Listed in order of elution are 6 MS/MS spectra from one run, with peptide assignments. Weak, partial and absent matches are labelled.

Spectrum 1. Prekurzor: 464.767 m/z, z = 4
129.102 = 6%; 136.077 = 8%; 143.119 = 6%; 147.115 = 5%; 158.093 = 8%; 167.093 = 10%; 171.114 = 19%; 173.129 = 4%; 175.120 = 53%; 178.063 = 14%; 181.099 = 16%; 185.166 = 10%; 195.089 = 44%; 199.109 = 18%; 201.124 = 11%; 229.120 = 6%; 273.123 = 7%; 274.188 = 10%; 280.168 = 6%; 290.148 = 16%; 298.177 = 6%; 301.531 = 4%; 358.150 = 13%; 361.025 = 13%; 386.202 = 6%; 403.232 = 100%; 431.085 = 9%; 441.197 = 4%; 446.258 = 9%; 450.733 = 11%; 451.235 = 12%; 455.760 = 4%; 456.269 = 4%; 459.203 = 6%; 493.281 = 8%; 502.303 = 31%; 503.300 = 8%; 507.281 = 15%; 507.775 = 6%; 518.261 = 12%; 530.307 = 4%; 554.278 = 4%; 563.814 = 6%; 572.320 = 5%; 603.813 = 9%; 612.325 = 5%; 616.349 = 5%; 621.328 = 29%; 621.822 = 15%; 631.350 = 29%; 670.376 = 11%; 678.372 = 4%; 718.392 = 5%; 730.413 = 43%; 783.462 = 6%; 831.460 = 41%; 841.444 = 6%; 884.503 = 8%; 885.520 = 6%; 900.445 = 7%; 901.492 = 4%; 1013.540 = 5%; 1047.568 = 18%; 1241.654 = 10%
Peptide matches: {"GHYTIGK[+14.0157]EIIDLVLDR": "65%", "GHYTIGKE[+14.0157]IIDLVLDR": "20%"}
These differ only in where the modification sits.
Assignments under the best match:
129.102 = 6% (?); 136.077 = 8% (imm(Y)); 143.119 = 6% (int(IG-CO)); 147.115 = 5% (?); 158.093 = 8% (y1-NH3); 167.093 = 10% (a2); 171.114 = 19% (int(IG)); 173.129 = 4% (?); 175.120 = 53% (y1); 178.063 = 14% (?); 181.099 = 16% (?); 185.166 = 10% (?); 195.089 = 44% (b2); 199.109 = 18% (?); 201.124 = 11% (int(ID-CO)); 229.120 = 6% (int(ID)); 273.123 = 7% (y2-NH3); 274.188 = 10% (?); 280.168 = 6% (?); 290.148 = 16% (y2); 298.177 = 6% (?); 301.531 = 4% (?); 358.150 = 13% (b3); 361.025 = 13% (?); 386.202 = 6% (y3-NH3); 403.232 = 100% (y3); 431.085 = 9% (?); 441.197 = 4% (?); 446.258 = 9% (?); 450.733 = 11% (b8(2+)); 451.235 = 12% (b8(2+) M+1); 455.760 = 4% (?); 456.269 = 4% (?); 459.203 = 6% (b4); 493.281 = 8% (?); 502.303 = 31% (y4); 503.300 = 8% (?); 507.281 = 15% (b9(2+)); 507.775 = 6% (?); 518.261 = 12% (?); 530.307 = 4% (?); 554.278 = 4% (b5-H2O); 563.814 = 6% (b10(2+)); 572.320 = 5% (?); 603.813 = 9% (?); 612.325 = 5% (b11-H2O(2+)); 616.349 = 5% (?); 621.328 = 29% (b11(2+)); 621.822 = 15% (?); 631.350 = 29% (?); 670.376 = 11% (?); 678.372 = 4% (?); 718.392 = 5% (b13-H2O(2+)); 730.413 = 43% (y6); 783.462 = 6% (?); 831.460 = 41% (?); 841.444 = 6% (?); 884.503 = 8% (?); 885.520 = 6% (?); 900.445 = 7% (b8); 901.492 = 4% (?); 1013.540 = 5% (b9); 1047.568 = 18% (?); 1241.654 = 10% (b11)

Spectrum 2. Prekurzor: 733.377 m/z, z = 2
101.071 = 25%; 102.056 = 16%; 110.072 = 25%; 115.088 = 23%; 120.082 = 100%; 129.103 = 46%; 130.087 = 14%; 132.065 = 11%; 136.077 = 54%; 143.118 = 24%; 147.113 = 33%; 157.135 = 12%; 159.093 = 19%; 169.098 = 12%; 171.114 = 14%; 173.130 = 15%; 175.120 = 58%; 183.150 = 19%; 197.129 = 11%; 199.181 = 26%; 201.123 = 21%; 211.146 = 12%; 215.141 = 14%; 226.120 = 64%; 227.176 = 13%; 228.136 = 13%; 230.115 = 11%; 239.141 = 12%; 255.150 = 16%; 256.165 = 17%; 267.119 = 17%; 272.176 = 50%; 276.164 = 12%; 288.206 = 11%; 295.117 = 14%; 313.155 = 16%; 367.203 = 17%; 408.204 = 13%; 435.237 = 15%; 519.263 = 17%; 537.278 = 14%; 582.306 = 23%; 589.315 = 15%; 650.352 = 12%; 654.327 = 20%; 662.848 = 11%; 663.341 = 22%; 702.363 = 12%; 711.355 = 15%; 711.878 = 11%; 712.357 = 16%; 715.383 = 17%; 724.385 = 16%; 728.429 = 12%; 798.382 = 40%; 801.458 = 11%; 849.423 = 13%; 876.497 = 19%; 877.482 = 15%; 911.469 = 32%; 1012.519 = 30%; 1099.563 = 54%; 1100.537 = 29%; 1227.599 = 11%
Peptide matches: {"[+27.9949]-IPQSTLSEFYPR": "90%"}
Theoretical neutral mass: 1464.7249 Da
Assignments:
101.071 = 25% (imm(Q)); 102.056 = 16% (imm(E)); 110.072 = 25% (?); 115.088 = 23% (?); 120.082 = 100% (imm(F)); 129.103 = 46% (?); 130.087 = 14% (?); 132.065 = 11% (?); 136.077 = 54% (imm(Y)); 143.118 = 24% (?); 147.113 = 33% (?); 157.135 = 12% (?); 159.093 = 19% (?); 169.098 = 12% (?); 171.114 = 14% (?); 173.130 = 15% (int(LS-CO)); 175.120 = 58% (y1); 183.150 = 19% (?); 197.129 = 11% (int(TL-H2O)); 199.181 = 26% (?); 201.123 = 21% (int(LS)); 211.146 = 12% (a2); 215.141 = 14% (int(TL)); 226.120 = 64% (int(PQ)); 227.176 = 13% (?); 228.136 = 13% (?); 230.115 = 11% (?); 239.141 = 12% (b2); 255.150 = 16% (y2-NH3); 256.165 = 17% (?); 267.119 = 17% (?); 272.176 = 50% (y2); 276.164 = 12% (?); 288.206 = 11% (?); 295.117 = 14% (?); 313.155 = 16% (int(PQS)); 367.203 = 17% (b3); 408.204 = 13% (?); 435.237 = 15% (y3); 519.263 = 17% (?); 537.278 = 14% (b5-H2O); 582.306 = 23% (y4); 589.315 = 15% (?); 650.352 = 12% (b6-H2O); 654.327 = 20% (y11-NH3(2+)); 662.848 = 11% (?); 663.341 = 22% (?); 702.363 = 12% (?); 711.355 = 15% (y5); 711.878 = 11% (?); 712.357 = 16% (?); 715.383 = 17% (?); 724.385 = 16% (?); 728.429 = 12% (?); 798.382 = 40% (y6); 801.458 = 11% (?); 849.423 = 13% (?); 876.497 = 19% (?); 877.482 = 15% (?); 911.469 = 32% (y7); 1012.519 = 30% (y8); 1099.563 = 54% (y9); 1100.537 = 29% (?); 1227.599 = 11% (y10)

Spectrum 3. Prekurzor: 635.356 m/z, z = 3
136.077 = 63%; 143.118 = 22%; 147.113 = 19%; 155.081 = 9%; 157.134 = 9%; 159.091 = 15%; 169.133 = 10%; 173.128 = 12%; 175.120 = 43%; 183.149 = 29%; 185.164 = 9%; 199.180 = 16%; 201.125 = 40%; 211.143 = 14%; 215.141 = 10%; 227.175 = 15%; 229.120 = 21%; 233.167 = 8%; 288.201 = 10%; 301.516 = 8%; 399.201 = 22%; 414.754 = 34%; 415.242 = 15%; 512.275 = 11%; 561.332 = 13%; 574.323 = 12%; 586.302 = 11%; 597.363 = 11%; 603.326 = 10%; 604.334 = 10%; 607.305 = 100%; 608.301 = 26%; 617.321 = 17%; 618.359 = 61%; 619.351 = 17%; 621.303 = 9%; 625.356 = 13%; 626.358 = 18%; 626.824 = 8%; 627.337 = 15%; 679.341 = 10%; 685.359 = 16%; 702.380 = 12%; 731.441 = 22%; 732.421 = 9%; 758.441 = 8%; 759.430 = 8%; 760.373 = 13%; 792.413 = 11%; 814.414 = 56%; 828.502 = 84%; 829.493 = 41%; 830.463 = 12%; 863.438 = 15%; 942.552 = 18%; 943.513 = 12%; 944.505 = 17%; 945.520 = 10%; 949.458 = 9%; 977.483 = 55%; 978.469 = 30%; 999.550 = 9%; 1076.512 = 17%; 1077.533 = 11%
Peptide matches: {"DIQK[+14.0157]WEYVPLGPFLGK": "80%", "DIQKWE[+14.0157]YVPLGPFLGK": "5%"}
These differ only in where the modification sits.
Assignments under the best match:
136.077 = 63% (imm(Y)); 143.118 = 22% (?); 147.113 = 19% (y1); 155.081 = 9% (?); 157.134 = 9% (?); 159.091 = 15% (imm(W)); 169.133 = 10% (?); 173.128 = 12% (?); 175.120 = 43% (?); 183.149 = 29% (?); 185.164 = 9% (?); 199.180 = 16% (?); 201.125 = 40% (a2); 211.143 = 14% (?); 215.141 = 10% (?); 227.175 = 15% (?); 229.120 = 21% (b2); 233.167 = 8% (?); 288.201 = 10% (?); 301.516 = 8% (?); 399.201 = 22% (b6-NH3(2+)); 414.754 = 34% (y8(2+)); 415.242 = 15% (?); 512.275 = 11% (?); 561.332 = 13% (y5); 574.323 = 12% (?); 586.302 = 11% (int(QK[+14.0157]WE)); 597.363 = 11% (?); 603.326 = 10% (?); 604.334 = 10% (?); 607.305 = 100% (?); 608.301 = 26% (?); 617.321 = 17% (?); 618.359 = 61% (y6); 619.351 = 17% (?); 621.303 = 9% (int(K[+14.0157]WEY)); 625.356 = 13% (?); 626.358 = 18% (?); 626.824 = 8% (?); 627.337 = 15% (?); 679.341 = 10% (?); 685.359 = 16% (b5); 702.380 = 12% (?); 731.441 = 22% (y7); 732.421 = 9% (?); 758.441 = 8% (?); 759.430 = 8% (?); 760.373 = 13% (?); 792.413 = 11% (?); 814.414 = 56% (b6); 828.502 = 84% (y8); 829.493 = 41% (?); 830.463 = 12% (?); 863.438 = 15% (?); 942.552 = 18% (?); 943.513 = 12% (?); 944.505 = 17% (?); 945.520 = 10% (?); 949.458 = 9% (?); 977.483 = 55% (b7); 978.469 = 30% (?); 999.550 = 9% (?); 1076.512 = 17% (?); 1077.533 = 11% (?)

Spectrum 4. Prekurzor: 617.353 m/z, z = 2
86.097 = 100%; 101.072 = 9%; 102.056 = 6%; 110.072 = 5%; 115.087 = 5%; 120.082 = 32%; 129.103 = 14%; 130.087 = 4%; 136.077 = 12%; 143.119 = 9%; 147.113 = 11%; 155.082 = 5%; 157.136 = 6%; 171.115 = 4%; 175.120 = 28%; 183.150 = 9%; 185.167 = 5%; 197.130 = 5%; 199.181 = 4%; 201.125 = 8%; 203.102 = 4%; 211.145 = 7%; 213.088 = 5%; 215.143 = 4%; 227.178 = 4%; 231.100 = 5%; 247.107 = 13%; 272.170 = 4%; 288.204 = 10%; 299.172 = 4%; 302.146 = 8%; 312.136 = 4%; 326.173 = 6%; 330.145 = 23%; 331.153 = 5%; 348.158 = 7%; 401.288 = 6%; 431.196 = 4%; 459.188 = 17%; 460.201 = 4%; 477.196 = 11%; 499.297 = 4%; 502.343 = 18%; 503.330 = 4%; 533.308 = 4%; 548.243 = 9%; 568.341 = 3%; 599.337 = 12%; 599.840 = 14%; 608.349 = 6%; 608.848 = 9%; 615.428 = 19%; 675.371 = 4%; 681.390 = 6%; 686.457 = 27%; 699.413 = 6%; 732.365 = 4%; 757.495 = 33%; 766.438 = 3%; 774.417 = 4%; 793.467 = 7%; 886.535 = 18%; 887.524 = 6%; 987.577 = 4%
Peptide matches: {"[+27.9949]-FATEAAITILR": "85%"}
Theoretical neutral mass: 1232.6765 Da
Assignments:
86.097 = 100% (imm(L/I)); 101.072 = 9% (?); 102.056 = 6% (imm(E)); 110.072 = 5% (?); 115.087 = 5% (?); 120.082 = 32% (imm(F)); 129.103 = 14% (?); 130.087 = 4% (?); 136.077 = 12% (?); 143.119 = 9% (?); 147.113 = 11% (?); 155.082 = 5% (?); 157.136 = 6% (?); 171.115 = 4% (?); 175.120 = 28% (y1); 183.150 = 9% (?); 185.167 = 5% (?); 197.130 = 5% (?); 199.181 = 4% (int(IL-CO)); 201.125 = 8% (?); 203.102 = 4% (int(TE-CO)); 211.145 = 7% (?); 213.088 = 5% (int(TE-H2O)); 215.143 = 4% (?); 227.178 = 4% (int(IL)); 231.100 = 5% (int(TE)); 247.107 = 13% (b2); 272.170 = 4% (?); 288.204 = 10% (y2); 299.172 = 4% (?); 302.146 = 8% (?); 312.136 = 4% (?); 326.173 = 6% (?); 330.145 = 23% (b3-H2O); 331.153 = 5% (?); 348.158 = 7% (b3); 401.288 = 6% (y3); 431.196 = 4% (?); 459.188 = 17% (b4-H2O); 460.201 = 4% (?); 477.196 = 11% (b4); 499.297 = 4% (?); 502.343 = 18% (y4); 503.330 = 4% (?); 533.308 = 4% (?); 548.243 = 9% (b5); 568.341 = 3% (?); 599.337 = 12% (?); 599.840 = 14% (?); 608.349 = 6% (prec-H2O(2+)); 608.848 = 9% (prec-H2O(2+) M+1); 615.428 = 19% (y5); 675.371 = 4% (?); 681.390 = 6% (?); 686.457 = 27% (y6); 699.413 = 6% (?); 732.365 = 4% (b7); 757.495 = 33% (y7); 766.438 = 3% (?); 774.417 = 4% (?); 793.467 = 7% (?); 886.535 = 18% (y8); 887.524 = 6% (?); 987.577 = 4% (y9)

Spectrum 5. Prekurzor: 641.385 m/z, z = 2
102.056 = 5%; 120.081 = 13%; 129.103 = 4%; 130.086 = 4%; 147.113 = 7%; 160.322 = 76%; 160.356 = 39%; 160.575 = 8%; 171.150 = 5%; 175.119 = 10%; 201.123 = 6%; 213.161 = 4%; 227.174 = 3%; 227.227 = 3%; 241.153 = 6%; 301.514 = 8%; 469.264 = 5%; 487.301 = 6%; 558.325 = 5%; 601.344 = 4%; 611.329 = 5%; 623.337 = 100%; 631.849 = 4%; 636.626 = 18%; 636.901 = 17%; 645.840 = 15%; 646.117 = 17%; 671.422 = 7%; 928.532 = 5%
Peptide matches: {"[+27.9949]-LVLDAALALQAR": "40%"}
Assignments:
102.056 = 5% (?); 120.081 = 13% (?); 129.103 = 4% (?); 130.086 = 4% (?); 147.113 = 7% (?); 160.322 = 76% (?); 160.356 = 39% (?); 160.575 = 8% (?); 171.150 = 5% (?); 175.119 = 10% (y1); 201.123 = 6% (?); 213.161 = 4% (a2); 227.174 = 3% (?); 227.227 = 3% (?); 241.153 = 6% (b2); 301.514 = 8% (?); 469.264 = 5% (b4); 487.301 = 6% (y4); 558.325 = 5% (y5); 601.344 = 4% (?); 611.329 = 5% (b6); 623.337 = 100% (?); 631.849 = 4% (?); 636.626 = 18% (?); 636.901 = 17% (?); 645.840 = 15% (?); 646.117 = 17% (?); 671.422 = 7% (y6); 928.532 = 5% (y9)

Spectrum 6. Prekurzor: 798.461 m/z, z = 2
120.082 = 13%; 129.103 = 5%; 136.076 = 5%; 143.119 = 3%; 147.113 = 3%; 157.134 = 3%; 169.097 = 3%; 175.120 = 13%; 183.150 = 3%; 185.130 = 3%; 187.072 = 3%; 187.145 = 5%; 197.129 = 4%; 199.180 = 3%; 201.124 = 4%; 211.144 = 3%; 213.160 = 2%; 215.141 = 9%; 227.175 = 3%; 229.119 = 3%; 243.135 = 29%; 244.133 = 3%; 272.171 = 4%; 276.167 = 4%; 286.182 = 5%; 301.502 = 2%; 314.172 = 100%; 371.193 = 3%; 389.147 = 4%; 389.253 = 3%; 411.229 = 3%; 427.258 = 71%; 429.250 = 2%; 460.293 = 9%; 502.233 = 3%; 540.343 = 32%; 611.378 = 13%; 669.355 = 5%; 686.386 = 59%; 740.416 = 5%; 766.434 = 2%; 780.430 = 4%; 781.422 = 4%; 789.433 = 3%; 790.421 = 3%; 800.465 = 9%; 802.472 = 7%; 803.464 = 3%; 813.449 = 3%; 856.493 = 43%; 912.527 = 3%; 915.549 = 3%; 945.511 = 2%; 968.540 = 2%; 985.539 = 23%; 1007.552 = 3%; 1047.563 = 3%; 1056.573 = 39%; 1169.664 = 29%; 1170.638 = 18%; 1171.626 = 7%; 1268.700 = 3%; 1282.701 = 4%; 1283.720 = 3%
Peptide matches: {"[+27.9949]-TIAIIAEGIPEALTR": "90%"}
Theoretical neutral mass: 1594.8930 Da
Assignments:
120.082 = 13% (?); 129.103 = 5% (?); 136.076 = 5% (?); 143.119 = 3% (?); 147.113 = 3% (?); 157.134 = 3% (int(IA-CO)); 169.097 = 3% (?); 175.120 = 13% (y1); 183.150 = 3% (int(IP-CO)); 185.130 = 3% (int(IA)); 187.072 = 3% (int(EG)); 187.145 = 5% (?); 197.129 = 4% (?); 199.180 = 3% (int(II-CO)); 201.124 = 4% (?); 211.144 = 3% (int(IP)); 213.160 = 2% (?); 215.141 = 9% (a2); 227.175 = 3% (int(II)); 229.119 = 3% (?); 243.135 = 29% (b2); 244.133 = 3% (?); 272.171 = 4% (?); 276.167 = 4% (y2); 286.182 = 5% (?); 301.502 = 2% (?); 314.172 = 100% (b3); 371.193 = 3% (int(IAEG)); 389.147 = 4% (?); 389.253 = 3% (y3); 411.229 = 3% (?); 427.258 = 71% (b4); 429.250 = 2% (?); 460.293 = 9% (y4); 502.233 = 3% (?); 540.343 = 32% (b5); 611.378 = 13% (b6); 669.355 = 5% (y6-NH3); 686.386 = 59% (y6); 740.416 = 5% (b7); 766.434 = 2% (?); 780.430 = 4% (?); 781.422 = 4% (?); 789.433 = 3% (?); 790.421 = 3% (?); 800.465 = 9% (?); 802.472 = 7% (?); 803.464 = 3% (?); 813.449 = 3% (?); 856.493 = 43% (y8); 912.527 = 3% (?); 915.549 = 3% (?); 945.511 = 2% (?); 968.540 = 2% (?); 985.539 = 23% (y9); 1007.552 = 3% (?); 1047.563 = 3% (?); 1056.573 = 39% (y10); 1169.664 = 29% (y11); 1170.638 = 18% (?); 1171.626 = 7% (?); 1268.700 = 3% (?); 1282.701 = 4% (?); 1283.720 = 3% (?)

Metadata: This sample is of Homo sapiens origin. Conditions of this sample: material: kidney biopsy, formalin-fixed paraffin-embedded; clinical group: focal segmental glomerulosclerosis (children). The proteins had been digested by trypsin. Spectra from Q Exactive HF, fragmentation method HCD.